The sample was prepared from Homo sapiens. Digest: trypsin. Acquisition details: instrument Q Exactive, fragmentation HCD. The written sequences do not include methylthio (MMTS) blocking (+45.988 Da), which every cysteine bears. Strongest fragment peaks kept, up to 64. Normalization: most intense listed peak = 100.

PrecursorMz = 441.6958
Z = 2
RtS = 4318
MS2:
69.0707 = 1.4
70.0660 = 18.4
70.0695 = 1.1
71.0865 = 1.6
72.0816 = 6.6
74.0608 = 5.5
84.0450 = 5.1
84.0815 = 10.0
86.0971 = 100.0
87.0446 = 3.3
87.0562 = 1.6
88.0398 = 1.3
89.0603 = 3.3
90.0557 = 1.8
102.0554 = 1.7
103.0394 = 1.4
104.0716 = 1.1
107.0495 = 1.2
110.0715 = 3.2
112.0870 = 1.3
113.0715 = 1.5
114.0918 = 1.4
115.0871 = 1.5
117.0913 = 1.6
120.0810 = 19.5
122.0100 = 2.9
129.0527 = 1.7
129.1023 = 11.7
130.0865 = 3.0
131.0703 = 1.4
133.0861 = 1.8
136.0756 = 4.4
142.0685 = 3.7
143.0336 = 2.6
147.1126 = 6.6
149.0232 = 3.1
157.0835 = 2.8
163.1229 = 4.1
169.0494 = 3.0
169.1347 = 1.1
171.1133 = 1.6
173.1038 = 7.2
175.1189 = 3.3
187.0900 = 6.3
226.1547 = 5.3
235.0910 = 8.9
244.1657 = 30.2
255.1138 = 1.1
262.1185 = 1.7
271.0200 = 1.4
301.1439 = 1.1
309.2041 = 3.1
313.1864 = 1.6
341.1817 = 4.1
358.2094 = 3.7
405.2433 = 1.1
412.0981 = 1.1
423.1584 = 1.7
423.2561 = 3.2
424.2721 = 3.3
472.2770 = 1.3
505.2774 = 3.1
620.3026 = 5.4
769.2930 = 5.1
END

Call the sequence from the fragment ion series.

The precursor m/z of 441.6958 at charge 2+ translates to a neutral mass of 881.377 Da.

From a start of water plus a proton (19.018), the y ions read from the C-terminal end:
y1 147.1126: +128.0948 = K
y2 244.1657: +97.0531 = P
y3 358.2094: +114.0437 = N
y4 505.2774: +147.0680 = F
y5 620.3026: +115.0252 = D
y6 769.2930: +148.9904 = C(+45.99)
End of the y ladder to MH+: 113.09 = L/I

The match is LCDFNPK (calculated mass 881.378 Da). The masses do not tell L from I, so that choice is not read from the ladders.

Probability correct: 99%
Interpreted peaks: imm P 70.0660; imm K-NH3 84.0815; imm L/I 86.0971; imm N 87.0562; imm D 88.0398; imm F 120.0810; y(1)-H2O 129.1023; y(1)-NH3 130.0865; y(1) 147.1126; y(2)-H2O 226.1547; a(2) 235.0910; y(2) 244.1657; int(FN) 262.1185; y(3)-NH3 341.1817; y(3) 358.2094; int(CDF) 412.0981; y(4) 505.2774; y(5) 620.3026; y(6) 769.2930